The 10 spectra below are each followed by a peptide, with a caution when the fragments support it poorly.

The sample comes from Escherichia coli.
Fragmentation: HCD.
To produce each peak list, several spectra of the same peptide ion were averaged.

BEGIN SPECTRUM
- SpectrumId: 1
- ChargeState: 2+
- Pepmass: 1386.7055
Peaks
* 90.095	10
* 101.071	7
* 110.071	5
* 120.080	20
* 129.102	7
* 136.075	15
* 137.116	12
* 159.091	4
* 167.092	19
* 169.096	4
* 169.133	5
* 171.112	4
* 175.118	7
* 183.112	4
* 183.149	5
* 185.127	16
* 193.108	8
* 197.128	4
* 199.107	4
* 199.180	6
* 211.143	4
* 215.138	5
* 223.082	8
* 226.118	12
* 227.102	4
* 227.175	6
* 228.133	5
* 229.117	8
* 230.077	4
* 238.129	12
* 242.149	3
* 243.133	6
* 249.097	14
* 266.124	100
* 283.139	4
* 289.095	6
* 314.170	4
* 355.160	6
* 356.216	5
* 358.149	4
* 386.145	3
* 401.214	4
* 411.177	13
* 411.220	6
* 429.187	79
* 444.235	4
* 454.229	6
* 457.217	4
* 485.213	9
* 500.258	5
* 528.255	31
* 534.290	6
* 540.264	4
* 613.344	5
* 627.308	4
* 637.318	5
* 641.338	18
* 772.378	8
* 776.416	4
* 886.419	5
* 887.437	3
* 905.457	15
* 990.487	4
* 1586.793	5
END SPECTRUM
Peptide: EVLDTC[Carbamidomethyl]QVIAEAPQGSIAAYVISMAK[Label:13C(6)15N(2)] 0.60; or M[Oxidation]SLQVSHYNMLRASHEGSQKVVVR 0.15
Assignments under the best match:
y4 444.235
b2 +EV 229.117
b4 +LD 457.217
y1-H2O 137.116
y18-H2O^2+ 905.457
b5-H2O 540.264
Q immonium 101.071
Y immonium 136.075

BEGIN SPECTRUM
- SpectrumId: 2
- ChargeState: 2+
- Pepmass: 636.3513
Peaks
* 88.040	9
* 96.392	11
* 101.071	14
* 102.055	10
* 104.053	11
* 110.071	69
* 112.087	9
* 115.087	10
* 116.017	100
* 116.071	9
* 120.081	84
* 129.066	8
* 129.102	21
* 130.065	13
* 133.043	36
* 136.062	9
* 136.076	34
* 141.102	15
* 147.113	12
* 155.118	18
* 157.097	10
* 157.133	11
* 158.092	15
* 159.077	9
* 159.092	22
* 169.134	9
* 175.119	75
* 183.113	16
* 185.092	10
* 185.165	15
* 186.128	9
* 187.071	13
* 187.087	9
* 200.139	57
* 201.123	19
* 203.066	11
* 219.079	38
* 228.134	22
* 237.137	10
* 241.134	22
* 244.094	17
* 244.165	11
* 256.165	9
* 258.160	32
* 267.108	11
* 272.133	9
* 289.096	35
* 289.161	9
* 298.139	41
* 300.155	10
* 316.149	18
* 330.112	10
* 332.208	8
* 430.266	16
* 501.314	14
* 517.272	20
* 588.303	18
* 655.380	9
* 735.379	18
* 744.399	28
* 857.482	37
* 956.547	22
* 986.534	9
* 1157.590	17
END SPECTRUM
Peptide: DSIVLNEVLNR 0.99
Explained intensity: 23%
Bond coverage: 7 of 10
Assignments:
y1 +R 175.119
y2 +N 289.161
y4 +VL 501.314
y6 +NE 744.399
y7 +L 857.482
y8 +V 956.547
b2 +DS 203.066
b3 +I 316.149
y1-NH3 158.092
y2-NH3 272.133
b3-H2O 298.139
a1 88.040
E immonium 102.055
R-NH3 immonium 112.087

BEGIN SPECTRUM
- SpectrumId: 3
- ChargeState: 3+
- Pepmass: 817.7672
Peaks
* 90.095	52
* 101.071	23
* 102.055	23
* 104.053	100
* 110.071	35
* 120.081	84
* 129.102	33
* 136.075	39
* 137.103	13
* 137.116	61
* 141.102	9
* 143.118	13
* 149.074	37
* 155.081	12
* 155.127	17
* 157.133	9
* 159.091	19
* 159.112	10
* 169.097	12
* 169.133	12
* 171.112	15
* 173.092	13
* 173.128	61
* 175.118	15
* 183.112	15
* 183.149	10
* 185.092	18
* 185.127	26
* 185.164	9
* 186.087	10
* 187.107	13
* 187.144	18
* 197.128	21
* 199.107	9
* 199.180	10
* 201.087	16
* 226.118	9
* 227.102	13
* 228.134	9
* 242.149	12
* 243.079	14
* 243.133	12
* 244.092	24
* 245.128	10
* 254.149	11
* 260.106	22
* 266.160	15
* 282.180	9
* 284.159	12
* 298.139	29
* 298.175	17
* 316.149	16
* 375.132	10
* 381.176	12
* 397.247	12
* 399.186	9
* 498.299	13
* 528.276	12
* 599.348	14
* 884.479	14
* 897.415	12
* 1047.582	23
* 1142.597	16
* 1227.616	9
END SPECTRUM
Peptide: MQDSILTTVVK[Label:13C(6)15N(2)]DIDGEVTTLEK[Label:13C(6)15N(2)] 0.90
Explained intensity: 26%
Bond coverage: 7 of 21
Assignments:
y1 +K[Label:13C(6)15N(2)] 155.127
y4 +TLE 498.299
y5 +T 599.348
y8 +GEV 884.479
y11 +DID 1227.616
b2 +MQ 260.106
b3 +D 375.132
y1-H2O 137.116
y2-H2O 266.160
b2-NH3 243.079
Q immonium 101.071
E immonium 102.055
M immonium 104.053

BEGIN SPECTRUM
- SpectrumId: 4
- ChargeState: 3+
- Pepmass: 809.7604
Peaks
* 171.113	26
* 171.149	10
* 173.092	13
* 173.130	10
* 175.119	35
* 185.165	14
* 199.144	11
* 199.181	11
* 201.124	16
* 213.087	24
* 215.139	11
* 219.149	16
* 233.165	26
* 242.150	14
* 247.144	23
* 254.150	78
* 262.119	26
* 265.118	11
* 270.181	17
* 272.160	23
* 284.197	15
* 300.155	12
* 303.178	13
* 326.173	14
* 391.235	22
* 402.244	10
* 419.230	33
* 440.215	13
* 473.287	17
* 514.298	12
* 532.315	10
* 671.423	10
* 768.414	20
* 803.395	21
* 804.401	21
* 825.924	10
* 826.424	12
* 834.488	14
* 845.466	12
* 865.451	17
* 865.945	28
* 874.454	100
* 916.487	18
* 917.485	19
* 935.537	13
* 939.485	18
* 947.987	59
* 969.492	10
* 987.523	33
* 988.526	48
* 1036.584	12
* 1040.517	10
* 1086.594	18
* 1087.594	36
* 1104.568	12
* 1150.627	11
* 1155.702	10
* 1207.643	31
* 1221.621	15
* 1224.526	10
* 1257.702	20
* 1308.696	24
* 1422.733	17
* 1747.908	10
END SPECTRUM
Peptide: ATVFIFPDLNTGNTTYK[Propionamide]AVQR 0.90
Explained intensity: 28%
Bond coverage: 9 of 20
Assignments:
y1 +R 175.119
y2 +Q 303.178
y3 +V 402.244
y4 +A 473.287
y14^2+ 826.424
b2 +AT 173.092
b3 +V 272.160
b4 +F 419.230
b5 +I 532.315
y15-H2O^2+ 865.945
y16-H2O^2+ 939.485
b3-H2O 254.150
b5-H2O 514.298
b17-NH3^2+ 969.492
a4 391.235
int PDL 326.173
int PDLN 440.215

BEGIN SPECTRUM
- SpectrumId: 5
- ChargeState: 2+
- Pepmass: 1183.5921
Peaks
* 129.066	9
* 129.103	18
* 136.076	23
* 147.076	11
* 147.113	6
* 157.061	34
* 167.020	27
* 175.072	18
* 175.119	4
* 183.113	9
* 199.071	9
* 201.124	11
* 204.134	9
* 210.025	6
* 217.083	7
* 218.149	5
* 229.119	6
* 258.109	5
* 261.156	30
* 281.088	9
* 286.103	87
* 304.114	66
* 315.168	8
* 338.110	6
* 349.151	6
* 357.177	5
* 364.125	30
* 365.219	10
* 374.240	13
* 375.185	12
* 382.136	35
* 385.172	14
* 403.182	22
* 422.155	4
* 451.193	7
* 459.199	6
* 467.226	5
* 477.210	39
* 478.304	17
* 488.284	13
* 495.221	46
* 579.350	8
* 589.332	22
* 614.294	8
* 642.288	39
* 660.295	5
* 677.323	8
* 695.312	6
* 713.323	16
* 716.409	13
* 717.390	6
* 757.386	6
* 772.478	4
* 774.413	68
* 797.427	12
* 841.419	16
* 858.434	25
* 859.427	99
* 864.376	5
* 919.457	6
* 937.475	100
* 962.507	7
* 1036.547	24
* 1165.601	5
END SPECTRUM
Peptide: EM[Oxidation]LPEVRRSSEVYGQTNIGGK 0.95
Explained intensity: 43%
Bond coverage: 10 of 20
Assignments:
y1 +K 147.113
y2 +G 204.134
y3 +G 261.156
y4 +I 374.240
y5 +N 488.284
y6 +T 589.332
y7 +Q 717.390
y8 +G 774.413
y9 +Y 937.475
y10 +V 1036.547
y1-H2O 129.103
y8-NH3 757.386
y9-H2O 919.457
int SSE-H2O 286.103
int SSE 304.114
int YGQ 349.151
int SSEV 403.182
Y immonium 136.076

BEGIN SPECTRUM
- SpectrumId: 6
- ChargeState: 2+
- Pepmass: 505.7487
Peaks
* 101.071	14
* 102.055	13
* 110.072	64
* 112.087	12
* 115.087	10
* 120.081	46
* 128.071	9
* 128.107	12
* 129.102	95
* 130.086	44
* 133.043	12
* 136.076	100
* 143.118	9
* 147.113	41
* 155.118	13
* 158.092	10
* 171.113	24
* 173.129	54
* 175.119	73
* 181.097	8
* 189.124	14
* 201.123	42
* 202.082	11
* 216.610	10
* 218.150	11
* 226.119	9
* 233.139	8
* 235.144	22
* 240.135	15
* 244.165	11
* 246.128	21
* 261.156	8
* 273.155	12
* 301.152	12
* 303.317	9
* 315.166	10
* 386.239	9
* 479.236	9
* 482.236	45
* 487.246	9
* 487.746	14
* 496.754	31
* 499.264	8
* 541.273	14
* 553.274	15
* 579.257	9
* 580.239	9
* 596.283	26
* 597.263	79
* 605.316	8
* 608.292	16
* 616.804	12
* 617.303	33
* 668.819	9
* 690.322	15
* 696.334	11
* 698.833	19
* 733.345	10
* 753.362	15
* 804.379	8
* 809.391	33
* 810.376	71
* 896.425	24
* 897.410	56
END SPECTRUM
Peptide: LSGGVN[Deamidated]GYSR 0.99
Explained intensity: 42%
Bond coverage: 7 of 9
Assignments:
y1 +R 175.119
y4 +GYS 482.236
y5 +N[Deamidated] 597.263
y6 +V 696.334
y7 +G 753.362
y8 +G 810.376
y9 +S 897.410
b2 +LS 201.123
b4 +GG 315.166
y1-NH3 158.092
y5-H2O 579.257
y5-NH3 580.239
b3-H2O 240.135
a2 173.129
int SGG 202.082
int SGGV 301.152
R-NH3 immonium 112.087
Y immonium 136.076

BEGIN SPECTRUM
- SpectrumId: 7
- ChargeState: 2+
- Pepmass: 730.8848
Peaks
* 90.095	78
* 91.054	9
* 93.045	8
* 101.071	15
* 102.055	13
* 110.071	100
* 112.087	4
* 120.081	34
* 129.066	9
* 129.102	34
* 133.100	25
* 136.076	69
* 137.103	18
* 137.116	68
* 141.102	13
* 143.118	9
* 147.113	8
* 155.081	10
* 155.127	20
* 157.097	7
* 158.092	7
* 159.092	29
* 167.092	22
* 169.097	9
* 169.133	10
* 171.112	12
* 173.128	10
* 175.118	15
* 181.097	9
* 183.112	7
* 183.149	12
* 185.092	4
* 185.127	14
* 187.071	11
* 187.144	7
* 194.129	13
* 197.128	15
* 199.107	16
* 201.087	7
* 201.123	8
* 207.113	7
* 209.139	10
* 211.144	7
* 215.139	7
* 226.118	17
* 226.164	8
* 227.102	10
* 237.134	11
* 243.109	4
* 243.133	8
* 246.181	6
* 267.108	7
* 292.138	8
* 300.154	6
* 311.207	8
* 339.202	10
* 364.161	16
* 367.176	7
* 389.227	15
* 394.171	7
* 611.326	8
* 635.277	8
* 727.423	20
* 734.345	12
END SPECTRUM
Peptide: VGDPEHVPAGIYAK[Label:13C(6)15N(2)] 0.90
Explained intensity: 42%
Bond coverage: 6 of 13
Assignments:
y1 +K[Label:13C(6)15N(2)] 155.127
y2 +A 226.164
y3 +Y 389.227
y7 727.423
b2 +VG 157.097
b6 635.277
b7 +V 734.345
y1-H2O 137.116
y2-NH3 209.139
a2 129.102
int PAG 226.118
int PAGI 339.202
int PEH 364.161
E immonium 102.055
H immonium 110.071
Y immonium 136.076

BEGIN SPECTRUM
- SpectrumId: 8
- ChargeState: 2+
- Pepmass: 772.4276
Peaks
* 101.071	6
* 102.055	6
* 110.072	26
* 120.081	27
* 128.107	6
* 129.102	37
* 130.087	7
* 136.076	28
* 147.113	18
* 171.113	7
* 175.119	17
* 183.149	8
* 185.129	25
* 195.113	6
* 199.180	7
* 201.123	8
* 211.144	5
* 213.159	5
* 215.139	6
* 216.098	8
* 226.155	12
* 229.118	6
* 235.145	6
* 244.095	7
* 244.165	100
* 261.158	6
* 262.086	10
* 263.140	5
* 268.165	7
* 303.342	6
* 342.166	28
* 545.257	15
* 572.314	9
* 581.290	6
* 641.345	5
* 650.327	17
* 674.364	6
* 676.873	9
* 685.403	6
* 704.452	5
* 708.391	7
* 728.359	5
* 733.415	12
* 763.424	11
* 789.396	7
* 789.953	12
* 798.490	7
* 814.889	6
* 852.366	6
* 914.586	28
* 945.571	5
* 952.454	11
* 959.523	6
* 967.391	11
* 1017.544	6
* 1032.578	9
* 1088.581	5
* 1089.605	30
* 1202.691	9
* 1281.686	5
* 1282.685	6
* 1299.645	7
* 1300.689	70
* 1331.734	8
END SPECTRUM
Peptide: [Acetyl]-AVEIGSFLLGRDPK 0.99
Explained intensity: 57%
Bond coverage: 9 of 13
Assignments:
y1 +K 147.113
y2 +P 244.165
y5 +GRD 572.314
y6 +L 685.403
y7 +L 798.490
y9 +SF 1032.578
y10 +G 1089.605
y11 +I 1202.691
y12 +E 1331.734
b3 +[Acetyl]-AVE 342.166
b12 1300.689
y1-H2O 129.102
y1-NH3 130.087
y2-H2O 226.155
b2-H2O 195.113
b6-H2O 581.290
b7-H2O 728.359
b12-H2O 1282.685
a2 185.129
precursor-H2O^2+ 763.424
int IG 171.113
int VE-CO 201.123
int VE 229.118
int FL 261.158
E immonium 102.055
F immonium 120.081

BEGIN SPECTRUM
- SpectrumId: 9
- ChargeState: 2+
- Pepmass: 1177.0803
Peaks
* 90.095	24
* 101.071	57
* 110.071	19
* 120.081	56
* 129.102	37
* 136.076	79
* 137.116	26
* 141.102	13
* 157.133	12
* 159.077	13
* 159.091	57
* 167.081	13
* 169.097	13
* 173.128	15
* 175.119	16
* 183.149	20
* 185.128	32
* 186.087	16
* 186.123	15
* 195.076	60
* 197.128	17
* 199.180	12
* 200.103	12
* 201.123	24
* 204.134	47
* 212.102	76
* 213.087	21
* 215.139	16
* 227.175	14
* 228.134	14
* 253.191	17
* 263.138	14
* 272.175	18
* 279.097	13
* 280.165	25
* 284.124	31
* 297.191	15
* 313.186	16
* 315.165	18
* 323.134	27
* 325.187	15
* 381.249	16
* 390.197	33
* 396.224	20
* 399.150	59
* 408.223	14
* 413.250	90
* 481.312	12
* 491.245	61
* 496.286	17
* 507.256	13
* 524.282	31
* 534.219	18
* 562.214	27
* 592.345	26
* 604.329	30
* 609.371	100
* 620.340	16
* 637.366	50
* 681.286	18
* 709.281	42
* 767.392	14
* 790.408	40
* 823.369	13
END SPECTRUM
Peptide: LAQM[Carbamidomethyl]QIPADDYFIWITGEGK 0.65; or LAQMQIPADD[Carbamidomethyl]YFIWITGEGK 0.10; or LAQMQIPAD[Carbamidomethyl]DYFIWITGEGK 0.10
Assignments under the best match:
y2 +GK 204.134
y4 +GE 390.197
y5 +T 491.245
y6 +I 604.329
y7 +W 790.408
b2 +LA 185.128
b3 +Q 313.186
y1-H2O 129.102
y2-H2O 186.123
y3-H2O 315.165
a2 157.133
int PAD 284.124
int PADD 399.150
int IWI 413.250
int PADDY 562.214
int PADDYF 709.281
Q immonium 101.071
F immonium 120.081
Y immonium 136.076
W immonium 159.091

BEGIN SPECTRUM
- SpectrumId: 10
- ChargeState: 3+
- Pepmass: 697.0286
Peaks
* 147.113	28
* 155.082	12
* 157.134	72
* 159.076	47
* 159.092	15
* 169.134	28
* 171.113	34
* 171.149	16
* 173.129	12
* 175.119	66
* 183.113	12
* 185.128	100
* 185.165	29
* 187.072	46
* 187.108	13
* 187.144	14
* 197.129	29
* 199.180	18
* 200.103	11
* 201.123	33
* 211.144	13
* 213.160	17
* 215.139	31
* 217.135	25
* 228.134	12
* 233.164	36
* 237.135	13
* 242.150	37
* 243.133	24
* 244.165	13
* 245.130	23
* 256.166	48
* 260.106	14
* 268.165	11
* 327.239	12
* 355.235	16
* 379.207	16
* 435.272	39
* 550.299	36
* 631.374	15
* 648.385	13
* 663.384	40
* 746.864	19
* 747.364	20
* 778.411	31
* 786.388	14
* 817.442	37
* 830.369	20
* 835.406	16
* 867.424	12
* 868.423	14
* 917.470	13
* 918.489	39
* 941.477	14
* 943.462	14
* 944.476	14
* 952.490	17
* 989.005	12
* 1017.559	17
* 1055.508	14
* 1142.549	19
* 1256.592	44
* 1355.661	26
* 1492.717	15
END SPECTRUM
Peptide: IAAVLQ[Deamidated]HVNSNYDIDLFR 0.99
Explained intensity: 53%
Bond coverage: 14 of 17
Assignments:
y1 +R 175.119
y3 +LF 435.272
y4 +D 550.299
y5 +I 663.384
y6 +D 778.411
y7 +Y 941.477
y8 +N 1055.508
y9 +S 1142.549
y10 +N 1256.592
y11 +V 1355.661
y12 +H 1492.717
y12^2+ 746.864
y15^2+ +VLQ[Deamidated] 917.470
b2 +IA 185.128
b3 +A 256.166
b4 +V 355.235
y16-NH3^2+ 944.476
a2 157.134
a4 327.239
int AV 171.113
int VL-CO 185.165
int VL 213.160
int LQ[Deamidated]-CO 215.139
int HV 237.135
int AAV 242.150
int LQ[Deamidated] 243.133
y12^2+ M+1 747.364